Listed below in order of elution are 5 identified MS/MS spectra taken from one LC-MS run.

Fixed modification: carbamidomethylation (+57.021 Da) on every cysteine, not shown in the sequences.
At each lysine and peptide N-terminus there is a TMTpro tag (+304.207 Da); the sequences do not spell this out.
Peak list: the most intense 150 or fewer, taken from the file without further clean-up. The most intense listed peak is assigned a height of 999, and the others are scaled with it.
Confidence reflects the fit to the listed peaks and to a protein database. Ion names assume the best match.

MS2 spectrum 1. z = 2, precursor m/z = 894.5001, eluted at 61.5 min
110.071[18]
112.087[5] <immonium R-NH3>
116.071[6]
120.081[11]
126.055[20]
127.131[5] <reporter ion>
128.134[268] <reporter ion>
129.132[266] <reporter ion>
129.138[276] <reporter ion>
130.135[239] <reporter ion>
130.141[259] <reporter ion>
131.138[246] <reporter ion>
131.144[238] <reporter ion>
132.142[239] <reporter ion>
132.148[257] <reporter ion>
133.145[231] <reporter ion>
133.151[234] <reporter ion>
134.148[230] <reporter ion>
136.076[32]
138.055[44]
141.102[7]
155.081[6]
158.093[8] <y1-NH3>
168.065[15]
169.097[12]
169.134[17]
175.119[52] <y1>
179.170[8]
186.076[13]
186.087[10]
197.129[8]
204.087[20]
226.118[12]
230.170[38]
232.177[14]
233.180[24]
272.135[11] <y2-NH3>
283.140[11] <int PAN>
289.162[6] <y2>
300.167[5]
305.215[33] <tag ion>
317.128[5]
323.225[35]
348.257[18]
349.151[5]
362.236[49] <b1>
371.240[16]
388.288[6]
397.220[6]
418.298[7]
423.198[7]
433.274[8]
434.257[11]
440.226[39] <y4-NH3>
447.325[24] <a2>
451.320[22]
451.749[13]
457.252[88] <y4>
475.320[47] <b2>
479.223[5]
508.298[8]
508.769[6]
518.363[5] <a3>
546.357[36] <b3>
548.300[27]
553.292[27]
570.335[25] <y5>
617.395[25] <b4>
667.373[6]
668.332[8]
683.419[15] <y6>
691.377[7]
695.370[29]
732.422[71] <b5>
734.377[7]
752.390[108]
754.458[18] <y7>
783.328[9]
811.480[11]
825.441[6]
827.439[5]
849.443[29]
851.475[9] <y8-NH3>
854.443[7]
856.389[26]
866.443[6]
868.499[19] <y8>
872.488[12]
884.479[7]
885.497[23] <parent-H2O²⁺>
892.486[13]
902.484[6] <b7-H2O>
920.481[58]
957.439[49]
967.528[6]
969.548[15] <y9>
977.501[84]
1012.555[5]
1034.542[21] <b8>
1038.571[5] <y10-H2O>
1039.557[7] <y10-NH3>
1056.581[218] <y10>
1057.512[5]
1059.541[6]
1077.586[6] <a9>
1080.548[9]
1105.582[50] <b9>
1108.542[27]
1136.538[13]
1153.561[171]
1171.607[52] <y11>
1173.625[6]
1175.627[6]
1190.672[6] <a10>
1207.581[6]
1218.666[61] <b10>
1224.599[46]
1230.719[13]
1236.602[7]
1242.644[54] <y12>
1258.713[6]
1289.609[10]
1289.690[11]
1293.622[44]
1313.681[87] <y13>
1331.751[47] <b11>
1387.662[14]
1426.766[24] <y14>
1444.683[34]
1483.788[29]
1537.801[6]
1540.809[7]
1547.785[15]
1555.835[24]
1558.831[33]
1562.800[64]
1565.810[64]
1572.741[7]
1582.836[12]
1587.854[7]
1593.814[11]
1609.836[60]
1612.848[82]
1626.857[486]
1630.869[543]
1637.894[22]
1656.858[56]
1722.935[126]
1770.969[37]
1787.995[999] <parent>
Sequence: GIAADSTNALLPANR
Probability correct: 99%
Formula: C70[13C]7H131N21[15N]2O25
Matched intensity: 62%
Bonds covered: 13 of 14

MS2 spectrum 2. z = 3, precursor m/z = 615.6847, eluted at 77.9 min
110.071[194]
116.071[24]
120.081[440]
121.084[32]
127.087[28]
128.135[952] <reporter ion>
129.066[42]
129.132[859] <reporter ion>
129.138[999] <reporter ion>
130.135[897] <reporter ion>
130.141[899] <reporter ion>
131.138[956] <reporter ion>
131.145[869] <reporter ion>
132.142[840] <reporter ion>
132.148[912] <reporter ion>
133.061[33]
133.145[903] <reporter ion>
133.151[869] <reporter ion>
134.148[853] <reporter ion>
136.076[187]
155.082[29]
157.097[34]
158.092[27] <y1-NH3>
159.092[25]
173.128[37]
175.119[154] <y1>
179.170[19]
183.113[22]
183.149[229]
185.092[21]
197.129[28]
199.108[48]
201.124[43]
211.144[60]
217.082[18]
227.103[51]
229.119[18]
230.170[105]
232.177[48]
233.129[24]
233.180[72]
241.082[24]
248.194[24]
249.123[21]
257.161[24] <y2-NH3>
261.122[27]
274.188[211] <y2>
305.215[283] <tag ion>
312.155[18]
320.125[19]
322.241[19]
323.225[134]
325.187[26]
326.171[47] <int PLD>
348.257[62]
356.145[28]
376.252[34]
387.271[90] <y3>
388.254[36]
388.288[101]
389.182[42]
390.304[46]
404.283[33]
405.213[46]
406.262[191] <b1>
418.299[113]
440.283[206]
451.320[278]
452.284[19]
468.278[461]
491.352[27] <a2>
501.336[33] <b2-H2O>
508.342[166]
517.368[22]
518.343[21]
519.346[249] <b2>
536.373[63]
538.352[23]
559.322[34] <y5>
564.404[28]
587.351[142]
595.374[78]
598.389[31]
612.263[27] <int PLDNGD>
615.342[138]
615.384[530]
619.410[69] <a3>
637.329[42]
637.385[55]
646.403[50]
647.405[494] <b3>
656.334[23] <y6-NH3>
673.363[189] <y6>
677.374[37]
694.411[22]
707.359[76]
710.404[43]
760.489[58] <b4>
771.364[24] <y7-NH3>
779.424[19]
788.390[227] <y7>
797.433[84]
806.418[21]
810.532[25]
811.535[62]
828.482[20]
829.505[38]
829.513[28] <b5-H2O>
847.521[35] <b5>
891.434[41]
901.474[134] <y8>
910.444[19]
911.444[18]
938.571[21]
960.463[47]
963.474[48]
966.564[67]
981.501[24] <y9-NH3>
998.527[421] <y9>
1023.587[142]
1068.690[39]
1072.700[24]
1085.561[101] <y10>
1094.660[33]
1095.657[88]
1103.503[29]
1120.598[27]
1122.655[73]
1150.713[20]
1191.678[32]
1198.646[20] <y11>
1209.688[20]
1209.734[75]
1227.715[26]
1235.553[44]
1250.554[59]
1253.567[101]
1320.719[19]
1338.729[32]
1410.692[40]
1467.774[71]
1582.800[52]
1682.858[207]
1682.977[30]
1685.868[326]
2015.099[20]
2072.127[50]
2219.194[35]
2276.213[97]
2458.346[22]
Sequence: TLQISPLDNGDLVR
Probability correct: 99%
Formula: C74[13C]7H138N20[15N]2O26
Matched intensity: 65%
Bonds covered: 12 of 13

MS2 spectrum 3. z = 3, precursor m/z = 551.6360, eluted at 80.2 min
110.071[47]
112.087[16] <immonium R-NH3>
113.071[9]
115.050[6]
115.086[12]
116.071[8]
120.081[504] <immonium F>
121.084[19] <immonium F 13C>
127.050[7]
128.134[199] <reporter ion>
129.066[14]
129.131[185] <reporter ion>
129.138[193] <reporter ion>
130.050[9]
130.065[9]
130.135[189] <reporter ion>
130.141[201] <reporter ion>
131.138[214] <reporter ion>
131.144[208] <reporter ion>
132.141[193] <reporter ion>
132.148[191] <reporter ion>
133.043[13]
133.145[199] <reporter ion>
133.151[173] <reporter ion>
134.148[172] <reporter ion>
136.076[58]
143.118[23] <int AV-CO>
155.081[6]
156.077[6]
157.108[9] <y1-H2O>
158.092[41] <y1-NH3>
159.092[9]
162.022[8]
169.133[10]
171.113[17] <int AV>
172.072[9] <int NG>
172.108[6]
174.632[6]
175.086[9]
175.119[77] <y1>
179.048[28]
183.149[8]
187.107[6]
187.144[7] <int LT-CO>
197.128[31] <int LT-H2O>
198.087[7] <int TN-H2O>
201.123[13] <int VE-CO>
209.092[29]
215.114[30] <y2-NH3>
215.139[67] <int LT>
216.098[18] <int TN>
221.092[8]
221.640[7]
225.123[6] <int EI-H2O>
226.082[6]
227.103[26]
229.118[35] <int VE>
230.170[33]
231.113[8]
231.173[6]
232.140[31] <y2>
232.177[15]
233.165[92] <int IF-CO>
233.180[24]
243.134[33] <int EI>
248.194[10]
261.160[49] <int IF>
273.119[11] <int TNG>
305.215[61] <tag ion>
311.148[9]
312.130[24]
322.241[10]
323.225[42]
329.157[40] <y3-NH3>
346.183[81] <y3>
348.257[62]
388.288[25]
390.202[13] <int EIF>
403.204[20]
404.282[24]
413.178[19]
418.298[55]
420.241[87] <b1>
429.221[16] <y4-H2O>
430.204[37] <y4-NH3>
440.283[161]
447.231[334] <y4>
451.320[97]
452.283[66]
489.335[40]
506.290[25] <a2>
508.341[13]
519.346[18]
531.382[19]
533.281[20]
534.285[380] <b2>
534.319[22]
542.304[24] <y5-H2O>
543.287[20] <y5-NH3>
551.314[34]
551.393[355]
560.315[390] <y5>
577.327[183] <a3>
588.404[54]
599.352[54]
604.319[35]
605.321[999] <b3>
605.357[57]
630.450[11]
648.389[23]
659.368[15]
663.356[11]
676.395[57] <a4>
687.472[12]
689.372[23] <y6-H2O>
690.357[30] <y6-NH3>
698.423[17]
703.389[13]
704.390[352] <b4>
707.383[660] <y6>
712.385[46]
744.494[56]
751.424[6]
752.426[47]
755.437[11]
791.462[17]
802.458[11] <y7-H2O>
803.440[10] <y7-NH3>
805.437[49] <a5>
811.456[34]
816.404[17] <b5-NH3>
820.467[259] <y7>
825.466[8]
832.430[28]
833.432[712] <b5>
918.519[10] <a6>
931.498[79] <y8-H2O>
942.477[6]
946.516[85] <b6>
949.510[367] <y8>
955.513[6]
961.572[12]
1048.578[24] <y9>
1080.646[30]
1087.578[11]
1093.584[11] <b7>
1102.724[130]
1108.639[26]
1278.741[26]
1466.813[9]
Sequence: DNAVEIFLTNGR
Probability correct: 99%
Formula: C66[13C]7H118N18[15N]2O23
Matched intensity: 79%
Bonds covered: 11 of 11

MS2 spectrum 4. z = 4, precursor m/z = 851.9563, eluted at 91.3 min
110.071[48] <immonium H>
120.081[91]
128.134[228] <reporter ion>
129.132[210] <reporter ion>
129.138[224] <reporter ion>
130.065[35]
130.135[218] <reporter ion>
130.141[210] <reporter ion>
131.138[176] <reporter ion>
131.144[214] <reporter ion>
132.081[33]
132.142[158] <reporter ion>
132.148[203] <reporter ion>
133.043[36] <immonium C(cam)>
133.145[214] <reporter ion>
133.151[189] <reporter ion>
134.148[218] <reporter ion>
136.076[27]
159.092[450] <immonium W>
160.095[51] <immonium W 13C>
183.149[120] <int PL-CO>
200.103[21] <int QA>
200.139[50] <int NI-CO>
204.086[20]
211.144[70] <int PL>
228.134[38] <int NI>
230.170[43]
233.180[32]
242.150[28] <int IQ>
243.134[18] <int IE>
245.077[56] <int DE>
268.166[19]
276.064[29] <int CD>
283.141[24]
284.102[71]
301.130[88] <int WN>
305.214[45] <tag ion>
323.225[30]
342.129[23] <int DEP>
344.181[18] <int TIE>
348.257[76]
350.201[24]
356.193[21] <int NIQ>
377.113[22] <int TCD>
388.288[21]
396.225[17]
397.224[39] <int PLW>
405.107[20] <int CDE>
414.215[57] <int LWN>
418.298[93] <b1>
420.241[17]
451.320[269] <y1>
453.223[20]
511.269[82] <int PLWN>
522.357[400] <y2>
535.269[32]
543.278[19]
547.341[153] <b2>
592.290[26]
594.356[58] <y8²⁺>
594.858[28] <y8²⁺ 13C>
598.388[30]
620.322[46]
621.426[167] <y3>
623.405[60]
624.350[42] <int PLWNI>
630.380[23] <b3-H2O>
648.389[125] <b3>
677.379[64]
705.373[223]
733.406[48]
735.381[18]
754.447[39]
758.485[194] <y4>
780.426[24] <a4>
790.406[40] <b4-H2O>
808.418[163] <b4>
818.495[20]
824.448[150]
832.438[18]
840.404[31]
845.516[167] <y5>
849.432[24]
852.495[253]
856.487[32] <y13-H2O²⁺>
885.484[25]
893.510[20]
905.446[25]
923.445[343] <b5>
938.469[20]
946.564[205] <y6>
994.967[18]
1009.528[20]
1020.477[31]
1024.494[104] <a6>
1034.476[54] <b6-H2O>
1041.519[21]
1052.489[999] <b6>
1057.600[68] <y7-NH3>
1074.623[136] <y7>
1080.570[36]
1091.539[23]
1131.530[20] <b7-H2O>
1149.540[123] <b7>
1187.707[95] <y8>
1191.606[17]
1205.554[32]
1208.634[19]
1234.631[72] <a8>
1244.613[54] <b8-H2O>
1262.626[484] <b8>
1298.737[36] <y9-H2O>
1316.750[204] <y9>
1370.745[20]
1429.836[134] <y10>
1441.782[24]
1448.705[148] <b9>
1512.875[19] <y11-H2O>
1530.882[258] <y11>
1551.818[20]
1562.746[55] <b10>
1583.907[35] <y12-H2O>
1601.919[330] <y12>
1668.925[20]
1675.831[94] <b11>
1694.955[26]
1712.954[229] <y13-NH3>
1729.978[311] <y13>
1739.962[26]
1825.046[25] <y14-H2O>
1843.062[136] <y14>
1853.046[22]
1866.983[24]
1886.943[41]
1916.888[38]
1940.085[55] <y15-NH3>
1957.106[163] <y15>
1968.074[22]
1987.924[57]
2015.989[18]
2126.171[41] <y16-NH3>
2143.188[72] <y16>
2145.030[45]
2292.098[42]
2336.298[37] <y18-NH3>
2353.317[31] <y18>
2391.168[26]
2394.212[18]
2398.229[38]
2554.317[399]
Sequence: LETCDEPLWNIQATIELQTSHVAK
Probability correct: 99%
Formula: C138[13C]14H244N34[15N]4O47S
Matched intensity: 79%
Bonds covered: 23 of 23

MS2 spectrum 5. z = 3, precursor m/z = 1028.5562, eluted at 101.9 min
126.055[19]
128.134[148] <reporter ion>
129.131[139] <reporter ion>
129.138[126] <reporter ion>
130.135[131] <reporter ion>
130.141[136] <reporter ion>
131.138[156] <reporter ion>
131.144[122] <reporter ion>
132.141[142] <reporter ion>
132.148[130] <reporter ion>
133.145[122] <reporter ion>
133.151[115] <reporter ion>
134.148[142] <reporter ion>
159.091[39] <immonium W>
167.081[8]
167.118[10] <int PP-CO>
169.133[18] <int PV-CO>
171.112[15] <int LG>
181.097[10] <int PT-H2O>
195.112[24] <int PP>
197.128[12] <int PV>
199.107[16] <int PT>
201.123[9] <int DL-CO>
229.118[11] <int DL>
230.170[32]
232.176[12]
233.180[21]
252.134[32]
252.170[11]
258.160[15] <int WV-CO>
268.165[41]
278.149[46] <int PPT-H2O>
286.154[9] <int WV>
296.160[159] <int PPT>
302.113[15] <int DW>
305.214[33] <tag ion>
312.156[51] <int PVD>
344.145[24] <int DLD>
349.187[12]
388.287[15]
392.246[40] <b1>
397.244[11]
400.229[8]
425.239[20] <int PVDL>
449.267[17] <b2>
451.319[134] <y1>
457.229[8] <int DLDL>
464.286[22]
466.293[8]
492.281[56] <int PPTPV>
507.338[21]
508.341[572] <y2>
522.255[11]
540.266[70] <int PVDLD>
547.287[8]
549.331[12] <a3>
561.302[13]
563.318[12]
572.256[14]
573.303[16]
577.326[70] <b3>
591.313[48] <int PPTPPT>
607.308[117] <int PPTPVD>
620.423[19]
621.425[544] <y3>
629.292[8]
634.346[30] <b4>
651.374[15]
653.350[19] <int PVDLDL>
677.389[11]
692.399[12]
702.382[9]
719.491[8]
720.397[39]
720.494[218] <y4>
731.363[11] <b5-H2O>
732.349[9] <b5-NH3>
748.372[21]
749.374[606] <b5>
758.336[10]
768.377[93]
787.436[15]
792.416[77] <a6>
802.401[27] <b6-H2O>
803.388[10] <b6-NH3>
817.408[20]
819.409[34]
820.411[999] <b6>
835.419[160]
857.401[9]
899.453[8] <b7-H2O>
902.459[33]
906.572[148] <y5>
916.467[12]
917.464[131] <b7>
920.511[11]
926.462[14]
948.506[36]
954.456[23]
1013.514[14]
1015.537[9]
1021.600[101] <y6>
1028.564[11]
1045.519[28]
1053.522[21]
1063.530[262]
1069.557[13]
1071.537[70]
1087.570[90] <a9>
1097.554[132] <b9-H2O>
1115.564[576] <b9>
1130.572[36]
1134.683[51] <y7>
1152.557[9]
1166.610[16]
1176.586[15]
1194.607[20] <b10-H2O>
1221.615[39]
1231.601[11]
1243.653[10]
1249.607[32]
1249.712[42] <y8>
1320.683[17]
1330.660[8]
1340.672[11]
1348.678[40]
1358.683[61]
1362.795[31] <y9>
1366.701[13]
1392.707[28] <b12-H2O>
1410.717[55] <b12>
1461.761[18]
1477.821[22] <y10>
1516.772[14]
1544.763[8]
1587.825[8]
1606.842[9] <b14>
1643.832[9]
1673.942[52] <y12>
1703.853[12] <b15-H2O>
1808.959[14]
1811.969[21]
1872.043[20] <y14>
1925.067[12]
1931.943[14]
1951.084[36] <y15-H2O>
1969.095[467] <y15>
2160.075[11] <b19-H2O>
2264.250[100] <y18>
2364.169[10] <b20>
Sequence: SGQGDAPPTPPTPVDLDLDWVLGK
Probability correct: 99%
Formula: C127[13C]14H221N29[15N]4O43
Matched intensity: 81%
Bonds covered: 20 of 23

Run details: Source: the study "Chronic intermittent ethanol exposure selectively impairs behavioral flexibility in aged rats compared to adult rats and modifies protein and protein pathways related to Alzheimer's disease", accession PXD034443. The material is from Rattus norvegicus. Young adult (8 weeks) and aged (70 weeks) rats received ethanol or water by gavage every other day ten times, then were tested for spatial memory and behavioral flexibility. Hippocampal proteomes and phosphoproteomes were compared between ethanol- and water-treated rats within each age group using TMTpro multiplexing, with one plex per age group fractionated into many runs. Recorded for this sample: material: hippocampus; time: aged (70 weeks old at start); tmt mix: ethanol gavage and water gavage rats; fraction: 2. The peptides result from digestion with trypsin. The instrument in this experiment was Q Exactive HF.